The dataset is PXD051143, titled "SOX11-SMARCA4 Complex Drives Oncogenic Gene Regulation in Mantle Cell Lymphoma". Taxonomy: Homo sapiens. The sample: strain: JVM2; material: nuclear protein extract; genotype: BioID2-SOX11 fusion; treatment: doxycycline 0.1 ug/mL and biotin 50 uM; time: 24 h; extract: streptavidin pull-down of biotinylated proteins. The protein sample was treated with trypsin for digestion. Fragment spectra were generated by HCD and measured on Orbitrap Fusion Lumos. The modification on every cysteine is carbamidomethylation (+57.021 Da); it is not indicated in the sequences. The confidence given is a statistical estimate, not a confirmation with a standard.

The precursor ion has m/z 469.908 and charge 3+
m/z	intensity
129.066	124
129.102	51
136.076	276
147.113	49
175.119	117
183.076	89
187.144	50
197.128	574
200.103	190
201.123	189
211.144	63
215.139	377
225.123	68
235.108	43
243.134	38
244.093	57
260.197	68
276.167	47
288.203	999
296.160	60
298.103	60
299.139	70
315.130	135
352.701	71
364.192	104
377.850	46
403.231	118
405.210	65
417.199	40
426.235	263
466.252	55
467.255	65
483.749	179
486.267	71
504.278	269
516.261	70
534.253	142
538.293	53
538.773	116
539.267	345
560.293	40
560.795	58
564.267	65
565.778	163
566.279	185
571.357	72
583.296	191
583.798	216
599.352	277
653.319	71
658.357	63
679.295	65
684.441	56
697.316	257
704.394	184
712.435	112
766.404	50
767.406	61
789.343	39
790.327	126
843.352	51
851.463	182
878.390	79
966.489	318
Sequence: EIAQDFK[Lactyl]TDLR (75%); or anything else (25%)
Ions assigned:
  288.20 y2
  215.14 a2
  539.27 y8-NH3++
  966.49 y7
  504.28 y4
  426.24 y6++
  583.80 y9++ isotope
  583.30 y9++
  200.10 int AQ
  704.39 y5
  851.46 y6
  483.75 y7++
  315.13 int AQD
  403.23 y3
  175.12 y1
  538.77 y8-H2O++
  486.27 y4-H2O
  352.70 y5++
  225.12 b2-H2O
  564.27 int DFK[Lactyl]T
  296.16 b3-H2O
  244.09 int QD
  417.20 int K[Lactyl]TD
  243.13 b2